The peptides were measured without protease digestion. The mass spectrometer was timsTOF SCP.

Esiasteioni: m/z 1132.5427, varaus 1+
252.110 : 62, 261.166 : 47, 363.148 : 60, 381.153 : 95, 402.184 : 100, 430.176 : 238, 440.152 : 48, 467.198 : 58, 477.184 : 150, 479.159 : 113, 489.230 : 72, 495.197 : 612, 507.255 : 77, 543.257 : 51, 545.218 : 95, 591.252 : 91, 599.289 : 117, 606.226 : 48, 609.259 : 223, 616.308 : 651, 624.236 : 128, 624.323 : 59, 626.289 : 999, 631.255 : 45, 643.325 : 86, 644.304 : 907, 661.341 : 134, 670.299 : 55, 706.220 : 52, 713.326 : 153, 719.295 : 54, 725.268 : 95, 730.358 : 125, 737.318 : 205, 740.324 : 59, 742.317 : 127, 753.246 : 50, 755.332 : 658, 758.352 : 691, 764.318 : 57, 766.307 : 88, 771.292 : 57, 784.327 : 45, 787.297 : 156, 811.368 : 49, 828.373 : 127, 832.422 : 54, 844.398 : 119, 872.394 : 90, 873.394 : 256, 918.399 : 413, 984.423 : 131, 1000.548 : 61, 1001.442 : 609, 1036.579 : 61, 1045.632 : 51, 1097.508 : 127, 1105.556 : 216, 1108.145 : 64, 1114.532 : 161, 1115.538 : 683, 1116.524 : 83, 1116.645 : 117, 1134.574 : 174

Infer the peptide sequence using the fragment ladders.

A neutral mass of 1131.535 Da follows from the precursor at m/z 1132.5427 with charge 1+.

Beginning at water plus a proton (19.018), read the y ions from the C-terminus:
y? 489.230: +470.212 = an unread stretch
y? 626.289: +137.059 = H
y? 755.332: +129.043 = E
y? 918.399: +163.067 = Y
Remaining mass between the last y ion and MH+: 214.14 = a gap that could be L/I + T

b series, reading in from the N-terminus, initial value a proton (1.007):
b? 507.255: +506.248 = an unread stretch
b? 644.304: +137.049 = H
b? 758.352: +114.048 = N
b? 872.394: +114.042 = N
b? 1001.442: +129.048 = E
Subtracting water and the last b ion from MH+: 113.09 = L/I

These singly charged ions give only part of the sequence: (214.14 Da)YEHNNEL. Any L could be I.

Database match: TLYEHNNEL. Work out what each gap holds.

TL accounts for the 214.14 gap (calc. 214.132).
Its calculated mass is 1131.520 Da, and the precursor gives 1131.535.

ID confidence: 99%
Peak identities: 489.230 = y(4); 626.289 = y(5); 755.332 = y(6); 918.399 = y(7); 507.255 = b(4); 644.304 = b(5); 758.352 = b(6); 872.394 = b(7); 1001.442 = b(8); 609.259 = y(5)-NH3; 737.318 = y(6)-H2O; 740.324 = b(6)-H2O; 984.423 = b(8)-NH3; 616.308 = a(5); 730.358 = a(6); 844.398 = a(7); 1114.532 = prec-H2O; 252.110 = int(HN); 363.148 = int(EHN-H2O); 381.153 = int(EHN); 430.176 = int(YEH); 495.197 = int(EHNN); 543.257 = int(LYEH)